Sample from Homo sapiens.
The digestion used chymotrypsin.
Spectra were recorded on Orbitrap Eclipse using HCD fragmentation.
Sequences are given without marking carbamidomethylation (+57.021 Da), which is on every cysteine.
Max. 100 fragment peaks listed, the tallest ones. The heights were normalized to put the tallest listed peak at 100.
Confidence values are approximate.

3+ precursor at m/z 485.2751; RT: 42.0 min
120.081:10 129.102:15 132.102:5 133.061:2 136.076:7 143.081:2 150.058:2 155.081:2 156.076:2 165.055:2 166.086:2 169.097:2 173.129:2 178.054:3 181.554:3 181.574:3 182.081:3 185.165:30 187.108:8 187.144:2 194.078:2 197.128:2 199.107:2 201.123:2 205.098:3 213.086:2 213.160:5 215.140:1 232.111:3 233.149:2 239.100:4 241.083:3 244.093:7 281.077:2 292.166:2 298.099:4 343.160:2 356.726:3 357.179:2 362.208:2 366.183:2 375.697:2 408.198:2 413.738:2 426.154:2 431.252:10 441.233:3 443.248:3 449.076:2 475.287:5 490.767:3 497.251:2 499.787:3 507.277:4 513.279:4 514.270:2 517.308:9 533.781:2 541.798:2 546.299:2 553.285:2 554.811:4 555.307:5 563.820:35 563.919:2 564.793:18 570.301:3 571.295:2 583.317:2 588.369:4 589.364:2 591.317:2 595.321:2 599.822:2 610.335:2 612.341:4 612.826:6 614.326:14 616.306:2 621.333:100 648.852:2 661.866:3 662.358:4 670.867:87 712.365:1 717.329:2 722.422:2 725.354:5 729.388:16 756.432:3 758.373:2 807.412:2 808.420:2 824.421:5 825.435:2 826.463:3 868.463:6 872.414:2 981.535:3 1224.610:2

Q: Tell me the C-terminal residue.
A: Leucine or isoleucine, symbol L/I.

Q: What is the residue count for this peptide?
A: 12 amino acid residues.

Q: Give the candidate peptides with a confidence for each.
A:
1) IVDQIRPDRQTL | 99%

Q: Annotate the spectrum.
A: y(1) = 132.10, y(2) = 233.15, y(4) = 517.31, y(6) = 729.39, y(7)++ = 443.25, y(8)++ = 499.79, y(9)++ = 563.82, y(10)++ = 621.33, y(11)++ = 670.87, b(2) = 213.16, b(11)++ = 661.87, y(2)-H2O = 215.14, y(5)-H2O = 614.33, y(6)-NH3 = 712.37, y(7)-NH3 = 868.46, y(9)-H2O++ = 554.81, y(9)-NH3++ = 555.31, y(11)-NH3++ = 662.36, a(2) = 185.17, int(PD) = 213.09, int(DQ) = 244.09, int(VDQ) = 343.16, int(DQI) = 357.18, int(DQIR) = 513.28

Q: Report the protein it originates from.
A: Probable ATP-dependent RNA helicase DDX5 (DDX5, P17844), residues 265 to 276; it is shared, with other genes numbering 1.